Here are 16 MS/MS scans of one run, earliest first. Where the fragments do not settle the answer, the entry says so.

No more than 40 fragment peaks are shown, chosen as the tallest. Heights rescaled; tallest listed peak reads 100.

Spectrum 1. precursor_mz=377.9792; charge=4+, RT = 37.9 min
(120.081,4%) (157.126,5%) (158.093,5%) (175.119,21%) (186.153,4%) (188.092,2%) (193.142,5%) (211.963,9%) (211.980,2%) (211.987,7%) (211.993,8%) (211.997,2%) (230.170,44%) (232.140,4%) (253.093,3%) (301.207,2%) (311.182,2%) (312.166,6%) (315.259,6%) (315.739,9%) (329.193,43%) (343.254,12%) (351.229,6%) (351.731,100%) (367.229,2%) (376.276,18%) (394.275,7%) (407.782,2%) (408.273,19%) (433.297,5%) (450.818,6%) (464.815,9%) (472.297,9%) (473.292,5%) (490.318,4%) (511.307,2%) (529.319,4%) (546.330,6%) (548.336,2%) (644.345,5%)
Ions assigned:
175.119: y1
232.140: y2
329.193: y3
351.731: b2 2+
408.273: b3 2+
464.815: b4 2+
158.093: y1-NH3
311.182: y3-H2O
312.166: y3-NH3
253.093: int HD
230.170: tag ion
Assignment: (+229.16)-K(+229.16)DIIHDPGR
Match confidence: very high, 99%

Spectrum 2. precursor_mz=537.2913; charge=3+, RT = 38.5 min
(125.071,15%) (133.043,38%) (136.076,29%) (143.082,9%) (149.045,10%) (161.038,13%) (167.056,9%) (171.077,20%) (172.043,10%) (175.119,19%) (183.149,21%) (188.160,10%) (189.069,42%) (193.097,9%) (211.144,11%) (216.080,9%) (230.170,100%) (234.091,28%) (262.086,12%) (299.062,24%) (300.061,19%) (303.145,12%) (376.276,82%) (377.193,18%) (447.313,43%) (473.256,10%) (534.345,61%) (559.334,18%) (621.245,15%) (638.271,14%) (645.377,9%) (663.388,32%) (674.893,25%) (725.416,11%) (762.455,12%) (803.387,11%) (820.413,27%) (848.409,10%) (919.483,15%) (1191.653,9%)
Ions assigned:
376.276: y1
447.313: y2
534.345: y3
663.388: y4
762.455: y5
674.893: y10 2+
725.416: y11 2+
262.086: b2
638.271: b5
848.409: b7
645.377: y4-H2O
621.245: b5-NH3
133.043: a1
234.091: a2
820.413: a7
183.149: int PI-CO
211.144: int PI
377.193: int GYR
136.076: imm. Y
230.170: tag ion
Assignment: C(+57.02)TGYRPIVESAK(+229.16)
Match confidence: very high, 99%

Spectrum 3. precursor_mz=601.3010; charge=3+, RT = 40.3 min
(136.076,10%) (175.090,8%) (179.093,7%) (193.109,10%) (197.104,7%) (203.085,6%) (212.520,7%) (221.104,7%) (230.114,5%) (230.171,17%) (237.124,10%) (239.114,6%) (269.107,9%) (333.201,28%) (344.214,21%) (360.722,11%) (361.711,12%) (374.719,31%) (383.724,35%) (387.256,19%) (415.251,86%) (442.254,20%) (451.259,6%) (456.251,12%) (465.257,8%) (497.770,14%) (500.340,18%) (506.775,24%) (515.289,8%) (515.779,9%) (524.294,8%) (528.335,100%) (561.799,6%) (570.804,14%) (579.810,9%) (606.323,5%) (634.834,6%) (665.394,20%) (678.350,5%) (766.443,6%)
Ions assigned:
344.214: b1
415.251: b2
528.335: b3
665.394: b4
333.201: b4 2+
766.443: b5
383.724: b5 2+
465.257: b6 2+
515.779: b7 2+
579.810: b8 2+
374.719: b5-H2O 2+
456.251: b6-H2O 2+
506.775: b7-H2O 2+
570.804: b8-H2O 2+
606.323: b9-H2O 2+
634.834: b10-H2O 2+
678.350: b11-H2O 2+
387.256: a2
500.340: a3
175.090: int MA-CO
203.085: int MA
221.104: int HT-H2O
230.114: int TQ
239.114: int HT
269.107: int HM
136.076: imm. Y
230.171: tag ion
Assignment: (+229.16)-NAIHTYTQAGSHMAA
Match confidence: very high, 99%

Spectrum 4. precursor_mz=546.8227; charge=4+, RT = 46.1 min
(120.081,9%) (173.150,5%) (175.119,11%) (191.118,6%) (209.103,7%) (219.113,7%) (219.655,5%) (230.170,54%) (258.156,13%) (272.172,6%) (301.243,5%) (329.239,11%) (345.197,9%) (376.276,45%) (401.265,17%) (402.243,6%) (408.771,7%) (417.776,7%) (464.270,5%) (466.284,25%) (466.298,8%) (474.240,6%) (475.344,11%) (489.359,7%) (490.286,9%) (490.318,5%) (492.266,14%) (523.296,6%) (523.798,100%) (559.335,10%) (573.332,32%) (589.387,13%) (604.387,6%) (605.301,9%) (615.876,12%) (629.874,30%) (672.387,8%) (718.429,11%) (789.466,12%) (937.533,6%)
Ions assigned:
376.276: y1
475.344: y2
589.387: y3
718.429: y4
789.466: y5
408.771: b3 2+
466.284: b4 2+
523.798: b5 2+
573.332: b6 2+
629.874: b7 2+
209.103: int HA
230.170: tag ion
Assignment: (+229.16)-K(+229.16)TQN(+0.98)DVLHAENVK(+229.16)
Match confidence: very high, 98%

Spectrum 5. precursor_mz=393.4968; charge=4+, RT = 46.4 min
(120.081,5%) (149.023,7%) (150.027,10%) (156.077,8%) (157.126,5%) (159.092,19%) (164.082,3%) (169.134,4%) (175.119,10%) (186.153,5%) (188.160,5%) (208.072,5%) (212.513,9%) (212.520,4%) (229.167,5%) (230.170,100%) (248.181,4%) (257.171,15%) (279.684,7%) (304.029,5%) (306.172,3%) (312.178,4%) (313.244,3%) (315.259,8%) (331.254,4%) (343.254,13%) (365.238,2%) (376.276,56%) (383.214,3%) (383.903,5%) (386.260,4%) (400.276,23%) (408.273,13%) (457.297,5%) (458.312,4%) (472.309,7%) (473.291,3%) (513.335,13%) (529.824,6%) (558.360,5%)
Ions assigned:
376.276: y1
513.335: y2
257.171: y2 2+
343.254: b1
400.276: b2
472.309: b4 2+
529.824: b5 2+
306.172: y3-NH3 2+
315.259: a1
558.360: a3
159.092: imm. W
230.170: tag ion
Assignment: (+229.16)-IGWK(+229.16)N(+0.98)HK(+229.16)
Match confidence: very high, 99%

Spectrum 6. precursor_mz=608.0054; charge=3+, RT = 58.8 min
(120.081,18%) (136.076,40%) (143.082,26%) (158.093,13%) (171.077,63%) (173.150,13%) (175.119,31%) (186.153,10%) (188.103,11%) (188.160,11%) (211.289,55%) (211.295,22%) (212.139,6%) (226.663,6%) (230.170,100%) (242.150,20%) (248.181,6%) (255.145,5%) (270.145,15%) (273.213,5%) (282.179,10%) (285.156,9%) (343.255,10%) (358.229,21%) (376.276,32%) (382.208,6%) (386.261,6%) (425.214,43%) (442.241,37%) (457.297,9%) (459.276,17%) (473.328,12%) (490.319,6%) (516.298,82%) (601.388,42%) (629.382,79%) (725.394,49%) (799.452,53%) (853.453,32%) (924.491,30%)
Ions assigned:
175.119: y1
442.241: y4
725.394: y7
853.453: y9
924.491: y10
358.229: b2
459.276: b3
516.298: b4
629.382: b5
799.452: b7
158.093: y1-NH3
255.145: y2-NH3
425.214: y4-NH3
601.388: a5
143.082: int P(+15.99)G-CO
171.077: int P(+15.99)G
270.145: int P(+15.99)GV
285.156: int GVAG
230.170: tag ion
Assignment: (+229.16)-GATGLP(+15.99)GVAGAP(+15.99)GLP(+15.99)GPR
Match confidence: moderate, 70%

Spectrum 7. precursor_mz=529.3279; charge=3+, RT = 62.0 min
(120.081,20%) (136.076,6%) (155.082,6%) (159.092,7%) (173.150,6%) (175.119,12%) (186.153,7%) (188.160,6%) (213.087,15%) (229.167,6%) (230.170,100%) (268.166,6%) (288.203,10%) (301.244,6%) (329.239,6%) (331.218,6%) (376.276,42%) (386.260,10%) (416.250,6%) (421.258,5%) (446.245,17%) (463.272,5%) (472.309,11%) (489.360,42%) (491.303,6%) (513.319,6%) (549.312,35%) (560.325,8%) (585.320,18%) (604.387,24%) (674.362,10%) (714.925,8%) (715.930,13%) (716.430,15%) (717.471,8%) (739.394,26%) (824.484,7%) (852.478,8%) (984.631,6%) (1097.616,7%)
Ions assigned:
376.276: y1
489.360: y2
604.387: y3
717.471: y4
984.631: y7
331.218: b1
446.245: b2
1097.616: b8
549.312: b8 2+
585.320: b3-NH3
739.394: b5-NH3
852.478: b6-NH3
155.082: int PG
268.166: int PGL
230.170: tag ion
Assignment: (+229.16)-TDRPGLLDLK(+229.16)
Match confidence: very high, 99%

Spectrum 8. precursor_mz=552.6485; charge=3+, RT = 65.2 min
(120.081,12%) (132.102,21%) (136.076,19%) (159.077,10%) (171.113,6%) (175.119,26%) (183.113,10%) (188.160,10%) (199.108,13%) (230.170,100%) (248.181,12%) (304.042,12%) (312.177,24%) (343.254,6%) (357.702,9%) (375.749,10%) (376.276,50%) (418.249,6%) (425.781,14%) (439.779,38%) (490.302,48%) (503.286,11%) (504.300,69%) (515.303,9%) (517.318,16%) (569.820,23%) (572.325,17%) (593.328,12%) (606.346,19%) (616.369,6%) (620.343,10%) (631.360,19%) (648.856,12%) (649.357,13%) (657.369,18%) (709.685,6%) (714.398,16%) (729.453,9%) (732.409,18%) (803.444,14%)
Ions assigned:
132.102: y1
375.749: b2 2+
439.779: b3 2+
504.300: b4 2+
569.820: b5 2+
620.343: b6 2+
648.856: b7 2+
136.076: imm. Y
230.170: tag ion
649.357: b7 2+ iso1
Assignment: (+229.16)-K(+229.16)YQEMTGQVL picked at isotope +1
Match confidence: very high, 99%

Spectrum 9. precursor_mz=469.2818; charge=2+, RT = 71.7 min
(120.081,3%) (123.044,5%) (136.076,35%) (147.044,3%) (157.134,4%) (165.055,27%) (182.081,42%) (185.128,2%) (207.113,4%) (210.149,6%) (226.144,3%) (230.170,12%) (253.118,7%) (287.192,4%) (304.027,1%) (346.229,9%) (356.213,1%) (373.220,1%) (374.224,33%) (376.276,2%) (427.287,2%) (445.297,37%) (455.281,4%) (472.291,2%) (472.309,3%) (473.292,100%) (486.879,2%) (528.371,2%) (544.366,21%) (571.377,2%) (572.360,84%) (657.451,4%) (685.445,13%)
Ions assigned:
182.081: y1
253.118: y2
287.192: b1
374.224: b2
473.292: b3
572.360: b4
685.445: b5
356.213: b2-H2O
455.281: b3-H2O
346.229: a2
445.297: a3
544.366: a4
657.451: a5
157.134: int LA-CO
185.128: int LA
136.076: imm. Y
230.170: tag ion
Assignment: (+229.16)-GSVVLAY
Match confidence: very high, 99%

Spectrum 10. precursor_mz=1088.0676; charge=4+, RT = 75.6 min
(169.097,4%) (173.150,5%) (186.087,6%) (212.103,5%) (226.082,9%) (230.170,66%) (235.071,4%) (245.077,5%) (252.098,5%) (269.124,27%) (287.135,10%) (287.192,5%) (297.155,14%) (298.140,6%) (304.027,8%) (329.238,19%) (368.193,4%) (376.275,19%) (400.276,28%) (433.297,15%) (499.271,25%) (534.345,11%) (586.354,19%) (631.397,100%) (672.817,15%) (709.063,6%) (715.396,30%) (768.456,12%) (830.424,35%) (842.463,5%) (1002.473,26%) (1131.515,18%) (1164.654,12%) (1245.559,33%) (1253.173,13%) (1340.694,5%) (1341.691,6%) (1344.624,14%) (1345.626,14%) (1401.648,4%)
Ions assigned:
376.275: y1
433.297: y2
534.345: y3
631.397: y4
768.456: y5
1164.654: y9
329.238: b1
400.276: b2
586.354: b3
715.396: b4
830.424: b5
1002.473: b7
1131.515: b8
1245.559: b9
1344.624: b10
1401.648: b11
169.097: int PA
186.087: int GQ
245.077: int ED
269.124: int GQT-H2O
287.135: int GQT
297.155: int PAQ
298.140: int PAE
230.170: tag ion
1345.626: b10 iso1
Assignment: (+229.16)-VAWEDGDENVGQTVIPAQEEEGIEK(+229.16)PAEVHPTGK(+229.16) picked at isotope +3
Match confidence: high, 85%

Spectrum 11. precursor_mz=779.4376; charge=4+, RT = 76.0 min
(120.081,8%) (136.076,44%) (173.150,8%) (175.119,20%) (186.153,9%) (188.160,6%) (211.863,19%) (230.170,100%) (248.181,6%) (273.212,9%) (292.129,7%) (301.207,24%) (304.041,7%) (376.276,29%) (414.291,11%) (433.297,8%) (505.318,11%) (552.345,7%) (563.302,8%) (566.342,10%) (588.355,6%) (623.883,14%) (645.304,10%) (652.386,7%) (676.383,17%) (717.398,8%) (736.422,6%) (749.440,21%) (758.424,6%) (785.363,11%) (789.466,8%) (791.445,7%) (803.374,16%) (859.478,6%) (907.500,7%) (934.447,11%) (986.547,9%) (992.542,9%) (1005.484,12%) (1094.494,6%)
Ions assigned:
175.119: y1
992.542: y14 2+
301.207: b1
414.291: b2
588.355: b4
717.398: b5
566.342: b7 2+
736.422: b14 3+
273.212: a1
136.076: imm. Y
230.170: tag ion
Assignment: (+229.16)-ALSSEGK(+229.16)PYVTK(+229.16)EELYQN(+0.98)LTR
Match confidence: very low, 35%
Also possible: (+229.16)-ALSSEGK(+229.16)PYVTK(+229.16)EELYQNLTR picked at isotope +1 - very low, 20%; (+229.16)-ALSSEGK(+229.16)PYVTK(+229.16)EELYQ(+0.98)NLTR - very low, 5%

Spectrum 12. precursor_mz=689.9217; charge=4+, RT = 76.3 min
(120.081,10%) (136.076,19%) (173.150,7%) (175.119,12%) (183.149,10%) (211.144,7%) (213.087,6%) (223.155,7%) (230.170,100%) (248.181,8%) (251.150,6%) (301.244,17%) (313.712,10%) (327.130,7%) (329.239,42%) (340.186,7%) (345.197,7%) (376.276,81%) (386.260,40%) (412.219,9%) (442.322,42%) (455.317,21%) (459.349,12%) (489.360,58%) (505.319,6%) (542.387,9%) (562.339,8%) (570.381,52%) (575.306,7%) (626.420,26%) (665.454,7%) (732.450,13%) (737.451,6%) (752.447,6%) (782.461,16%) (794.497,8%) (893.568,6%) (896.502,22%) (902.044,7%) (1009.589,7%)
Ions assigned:
376.276: y1
489.360: y2
626.420: y3
313.712: y3 2+
329.239: b1
442.322: b2
570.381: b3
782.461: b5
896.502: b7
1009.589: b8
732.450: b10 2+
902.044: b13 2+
737.451: y4-NH3
301.244: a1
542.387: a3
183.149: int IP-CO
211.144: int IP
213.087: int PN(+0.98)
223.155: int HL-CO
251.150: int HL
327.130: int PN(+0.98)GG
340.186: int PLE
455.317: int PK(+229.16)
665.454: int IPK(+229.16)P
794.497: int PK(+229.16)PLE
893.568: int PK(+229.16)PLEV
230.170: tag ion
Assignment: (+229.16)-VIQPN(+0.98)GGIPK(+229.16)PLEVTQHLK(+229.16)
Match confidence: very high, 98%

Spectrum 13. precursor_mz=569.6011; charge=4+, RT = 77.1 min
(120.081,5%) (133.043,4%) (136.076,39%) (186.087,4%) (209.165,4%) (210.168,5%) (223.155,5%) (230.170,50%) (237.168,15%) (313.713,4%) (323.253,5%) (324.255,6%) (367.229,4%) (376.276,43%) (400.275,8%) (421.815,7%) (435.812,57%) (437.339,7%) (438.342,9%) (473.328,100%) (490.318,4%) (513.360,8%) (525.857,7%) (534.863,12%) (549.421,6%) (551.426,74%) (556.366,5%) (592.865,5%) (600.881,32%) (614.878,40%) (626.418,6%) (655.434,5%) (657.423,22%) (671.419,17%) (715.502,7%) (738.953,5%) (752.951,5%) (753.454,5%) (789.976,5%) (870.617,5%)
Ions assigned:
376.276: y1
473.328: y2
237.168: y2 2+
400.275: b2
513.360: b3
870.617: b4
435.812: b4 2+
534.863: b6 2+
614.878: b7 2+
671.419: b8 2+
752.951: b9 2+
525.857: b6-H2O 2+
186.087: int GQ
556.366: int K(+229.16)PT
133.043: imm. C(cam)
136.076: imm. Y
230.170: tag ion
753.454: b9 2+ iso1
Assignment: (+229.16)-GLLK(+229.16)PTC(+57.02)LYGQLPK(+229.16)
Match confidence: very high, 99%

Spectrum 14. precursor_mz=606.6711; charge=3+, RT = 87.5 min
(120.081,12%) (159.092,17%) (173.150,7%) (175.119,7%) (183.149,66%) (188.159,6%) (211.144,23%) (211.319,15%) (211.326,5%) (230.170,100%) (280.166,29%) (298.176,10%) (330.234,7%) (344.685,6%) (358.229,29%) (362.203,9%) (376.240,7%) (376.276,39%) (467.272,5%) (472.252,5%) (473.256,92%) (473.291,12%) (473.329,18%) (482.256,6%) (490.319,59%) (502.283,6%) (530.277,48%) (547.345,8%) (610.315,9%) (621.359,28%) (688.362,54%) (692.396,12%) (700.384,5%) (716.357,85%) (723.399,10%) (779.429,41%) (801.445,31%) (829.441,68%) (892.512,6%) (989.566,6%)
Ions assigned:
376.276: y1
490.319: y2
621.359: y3
692.396: y4
779.429: y5
892.512: y6
989.566: y7
358.229: b1
473.256: b2
530.277: b3
716.357: b4
829.441: b5
473.291: y2-NH3
330.234: a1
502.283: a3
688.362: a4
801.445: a5
183.149: int LP-CO
211.144: int LP
280.166: int PIS-H2O
298.176: int PIS
159.092: imm. W
230.170: tag ion
Assignment: (+229.16)-QN(+0.98)GWLPISAMNK(+229.16)
Match confidence: very high, 99%

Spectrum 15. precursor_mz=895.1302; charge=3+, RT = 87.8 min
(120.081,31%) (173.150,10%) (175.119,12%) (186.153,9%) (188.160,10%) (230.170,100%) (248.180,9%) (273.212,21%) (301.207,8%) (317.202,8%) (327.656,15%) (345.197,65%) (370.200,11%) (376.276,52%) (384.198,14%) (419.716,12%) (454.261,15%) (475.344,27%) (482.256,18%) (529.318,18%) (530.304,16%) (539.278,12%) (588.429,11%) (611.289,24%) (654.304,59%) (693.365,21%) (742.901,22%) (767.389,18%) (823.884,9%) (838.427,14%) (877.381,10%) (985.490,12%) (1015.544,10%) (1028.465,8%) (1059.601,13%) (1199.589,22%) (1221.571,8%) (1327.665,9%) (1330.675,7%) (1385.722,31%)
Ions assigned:
376.276: y1
475.344: y2
588.429: y3
1385.722: y10
693.365: y10 2+
742.901: y11 2+
1015.544: y16 2+
345.197: b1
482.256: b2
539.278: b3
654.304: b4
327.656: b4 2+
767.389: b5
384.198: b5 2+
838.427: b6
419.716: b6 2+
985.490: b7
1199.589: b9
823.884: b13 2+
317.202: a1
454.261: a2
120.081: imm. F
230.170: tag ion
Assignment: (+229.16)-DHGDLAFVDVPNDSSFQIVK(+229.16) plus a sodium ion in place of a proton (+21.982 Da), site not determined
Match confidence: high, 90%

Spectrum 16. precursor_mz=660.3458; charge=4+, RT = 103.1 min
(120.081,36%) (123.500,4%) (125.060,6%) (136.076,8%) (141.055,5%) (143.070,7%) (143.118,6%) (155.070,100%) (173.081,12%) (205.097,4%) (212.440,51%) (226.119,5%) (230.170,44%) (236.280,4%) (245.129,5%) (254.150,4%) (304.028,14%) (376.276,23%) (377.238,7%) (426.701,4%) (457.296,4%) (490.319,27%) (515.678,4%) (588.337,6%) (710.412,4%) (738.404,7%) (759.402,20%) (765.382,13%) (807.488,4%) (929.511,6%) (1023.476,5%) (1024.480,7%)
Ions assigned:
376.276: y1
490.319: y2
807.488: y5
457.296: b3
588.337: b4
759.402: b6
929.511: b8
226.119: int GPA
120.081: imm. F
230.170: tag ion
Assignment: (+229.16)-GIGMGNLGPAGMGMEGIGFGINK(+229.16) picked at isotope +2
Match confidence: high, 85%

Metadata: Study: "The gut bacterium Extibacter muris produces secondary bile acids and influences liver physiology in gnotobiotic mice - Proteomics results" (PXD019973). Sample source (organism): Mus musculus. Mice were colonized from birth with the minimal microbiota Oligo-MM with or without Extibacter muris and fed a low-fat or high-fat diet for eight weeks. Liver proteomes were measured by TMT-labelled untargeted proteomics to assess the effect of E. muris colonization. Proteins were subjected to digestion with trypsin. MS instrument: Q Exactive HF.